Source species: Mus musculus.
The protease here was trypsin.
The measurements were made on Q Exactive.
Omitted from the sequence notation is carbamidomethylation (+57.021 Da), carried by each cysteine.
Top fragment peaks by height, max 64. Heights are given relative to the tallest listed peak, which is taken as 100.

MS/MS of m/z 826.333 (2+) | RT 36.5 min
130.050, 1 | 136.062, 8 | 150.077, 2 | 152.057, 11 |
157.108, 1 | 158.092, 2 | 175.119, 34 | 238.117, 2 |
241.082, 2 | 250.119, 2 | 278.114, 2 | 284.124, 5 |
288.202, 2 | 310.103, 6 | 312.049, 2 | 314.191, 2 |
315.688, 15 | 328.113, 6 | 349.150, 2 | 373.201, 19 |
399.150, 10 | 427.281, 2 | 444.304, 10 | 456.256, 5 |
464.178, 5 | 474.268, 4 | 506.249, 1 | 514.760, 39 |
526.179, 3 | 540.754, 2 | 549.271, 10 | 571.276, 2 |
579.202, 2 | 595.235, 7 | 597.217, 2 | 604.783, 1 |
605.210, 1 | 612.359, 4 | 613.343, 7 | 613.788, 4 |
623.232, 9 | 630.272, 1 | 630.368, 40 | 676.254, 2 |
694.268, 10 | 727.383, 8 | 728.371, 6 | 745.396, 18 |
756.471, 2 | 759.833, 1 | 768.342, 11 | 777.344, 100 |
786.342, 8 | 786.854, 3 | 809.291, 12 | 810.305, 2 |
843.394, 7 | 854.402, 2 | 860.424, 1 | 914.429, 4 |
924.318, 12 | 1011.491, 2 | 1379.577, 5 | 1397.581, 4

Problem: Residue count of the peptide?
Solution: Residue count: 14.

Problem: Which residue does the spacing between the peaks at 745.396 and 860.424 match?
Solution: The gap comes to 115.028. The residue that fits is aspartate (D), residue mass 115.027.

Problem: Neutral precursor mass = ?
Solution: M = (m/z − 1.00728) × 2 = 1650.651 Da.

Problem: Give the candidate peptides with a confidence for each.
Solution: [-17.0265]-QSEES[+79.9663]PADDGELRR (confidence 0.99)

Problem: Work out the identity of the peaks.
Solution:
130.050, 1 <unknown> | 136.062, 8 <unknown> | 150.077, 2 <unknown> | 152.057, 11 <unknown> |
157.108, 1 <y1-H2O> | 158.092, 2 <y1-NH3> | 175.119, 34 <y1> | 238.117, 2 <unknown> |
241.082, 2 <unknown> | 250.119, 2 <unknown> | 278.114, 2 <unknown> | 284.124, 5 <internal PAD> |
288.202, 2 <unknown> | 310.103, 6 <b3-H2O> | 312.049, 2 <unknown> | 314.191, 2 <y2-NH3> |
315.688, 15 <unknown> | 328.113, 6 <b3> | 349.150, 2 <unknown> | 373.201, 19 <unknown> |
399.150, 10 <internal PADD> | 427.281, 2 <y3-NH3> | 444.304, 10 <y3> | 456.256, 5 <internal GELR> |
464.178, 5 <unknown> | 474.268, 4 <unknown> | 506.249, 1 <y9-NH3^2> | 514.760, 39 <y9^2> |
526.179, 3 <b5-H3PO4> | 540.754, 2 <unknown> | 549.271, 10 <y10-H3PO4^2> | 571.276, 2 <unknown> |
579.202, 2 <unknown> | 595.235, 7 <unknown> | 597.217, 2 <unknown> | 604.783, 1 <unknown> |
605.210, 1 <unknown> | 612.359, 4 <y5-H2O> | 613.343, 7 <y5-NH3> | 613.788, 4 <y11-H3PO4^2> |
623.232, 9 <b6-H3PO4> | 630.272, 1 <unknown> | 630.368, 40 <y5> | 676.254, 2 <unknown> |
694.268, 10 <b7-H3PO4> | 727.383, 8 <y6-H2O> | 728.371, 6 <y6-NH3> | 745.396, 18 <y6> |
756.471, 2 <unknown> | 759.833, 1 <unknown> | 768.342, 11 <unknown> | 777.344, 100 <precursor-H3PO4^2> |
786.342, 8 <unknown> | 786.854, 3 <unknown> | 809.291, 12 <b8-H3PO4> | 810.305, 2 <unknown> |
843.394, 7 <y7-NH3> | 854.402, 2 <unknown> | 860.424, 1 <y7> | 914.429, 4 <y8-NH3> |
924.318, 12 <b9-H3PO4> | 1011.491, 2 <y9-NH3> | 1379.577, 5 <b13-H3PO4> | 1397.581, 4 <unknown>

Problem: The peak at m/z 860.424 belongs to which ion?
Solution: m/z 860.424, ion y7, the last 7 residues (DDGELRR), charge 1+.

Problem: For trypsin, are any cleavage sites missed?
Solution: Count: 1. Location: after R13.